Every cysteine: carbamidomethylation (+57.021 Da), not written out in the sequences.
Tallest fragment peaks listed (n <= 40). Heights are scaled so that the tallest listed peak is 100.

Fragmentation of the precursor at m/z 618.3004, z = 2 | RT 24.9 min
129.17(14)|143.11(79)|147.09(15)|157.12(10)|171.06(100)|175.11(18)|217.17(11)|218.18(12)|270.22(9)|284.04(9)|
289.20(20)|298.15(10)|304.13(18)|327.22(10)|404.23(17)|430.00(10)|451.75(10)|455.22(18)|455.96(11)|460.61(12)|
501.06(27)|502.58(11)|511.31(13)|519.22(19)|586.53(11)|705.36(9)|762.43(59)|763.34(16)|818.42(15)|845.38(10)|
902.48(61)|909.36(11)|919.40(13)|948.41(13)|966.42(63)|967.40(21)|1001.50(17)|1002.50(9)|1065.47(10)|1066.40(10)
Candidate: AVVGM[Oxidation]GSVDDAAK 0.99
Modifications: oxidation on M5
Calculated mass: 1234.5864 Da
Source protein: Luciferase-like domain-containing protein (MSMEI_0725, I7F6J0)
Location: 250-262
Species: Mycolicibacterium smegmatis
Precursor neutral mass: 1234.586 Da
Identified fragments: 147.09: y1, 218.18: y2, 289.20: y3, 404.23: y4, 519.22: y5, 705.36: y7, 762.43: y8, 909.36: y9, 455.22: y9++, 966.42: y10, 1065.47: y11, 171.06: b2, 270.22: b3, 327.22: b4, 129.17: y1-H2O, 948.41: y10-H2O, 143.11: a2, 919.40: a10, 763.34: y8 M+1, 967.40: y10 M+1

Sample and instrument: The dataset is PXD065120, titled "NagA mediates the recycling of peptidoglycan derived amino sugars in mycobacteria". Species sampled: Mycolicibacterium smegmatis. Recorded for this sample: material: whole cells; medium: Middlebrook 7H9; time: mid-exponential phase (OD600 0.8); genotype: nagA deletion mutant. The protein sample was treated with trypsin for digestion. Instrument of acquisition: Orbitrap Fusion. Fragment m/z values are accurate only to about 0.5.